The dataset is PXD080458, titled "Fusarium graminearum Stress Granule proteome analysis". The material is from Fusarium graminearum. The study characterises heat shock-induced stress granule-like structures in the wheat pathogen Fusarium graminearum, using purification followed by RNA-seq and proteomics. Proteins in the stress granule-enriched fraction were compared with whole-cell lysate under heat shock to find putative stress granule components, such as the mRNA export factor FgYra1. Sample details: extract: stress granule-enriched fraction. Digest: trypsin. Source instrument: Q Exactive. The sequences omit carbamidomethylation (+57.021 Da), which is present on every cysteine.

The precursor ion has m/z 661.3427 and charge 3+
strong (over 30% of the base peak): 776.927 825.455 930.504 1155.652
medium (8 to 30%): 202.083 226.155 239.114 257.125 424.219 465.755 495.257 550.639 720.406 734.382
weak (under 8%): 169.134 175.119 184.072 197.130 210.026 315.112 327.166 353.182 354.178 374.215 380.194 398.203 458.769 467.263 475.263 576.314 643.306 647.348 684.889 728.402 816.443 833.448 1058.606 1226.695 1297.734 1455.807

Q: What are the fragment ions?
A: 169.134 -> int. PV-28; 175.119 -> y1; 184.072 -> b3-18; 197.130 -> int. PV; 202.083 -> b3; 226.155 -> int. PK; 315.112 -> b4-18; 327.166 -> int. PSAA; 353.182 -> int. PPSA; 374.215 -> y4; 398.203 -> int. PSAAA; 424.219 -> int. PPSAA; 465.755 -> y10^2; 475.263 -> y5; 495.257 -> int. PPSAAA; 576.314 -> y6; 647.348 -> y7; 684.889 -> y15^2; 728.402 -> y16^2; 734.382 -> y8; 776.927 -> y17^2; 816.443 -> y18-18^2; 825.455 -> y18^2; 833.448 -> y9; 930.504 -> y10; 1058.606 -> y11; 1155.652 -> y12; 1226.695 -> y13; 1297.734 -> y14; 1455.807 -> y16

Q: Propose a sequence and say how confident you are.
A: GGSMPPSAAAPKPVSATTGAAR
Assignment confidence: 0.99

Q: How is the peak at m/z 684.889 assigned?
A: The peak at m/z 684.889 is y15^2: the last 15 residues (AAAPKPVSATTGAAR), charge 2+.

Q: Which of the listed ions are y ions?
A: y1, y4, y5, y6, y7, y8, y9, y10, y11, y12, y13, y14, y15, y16, y17 and y18.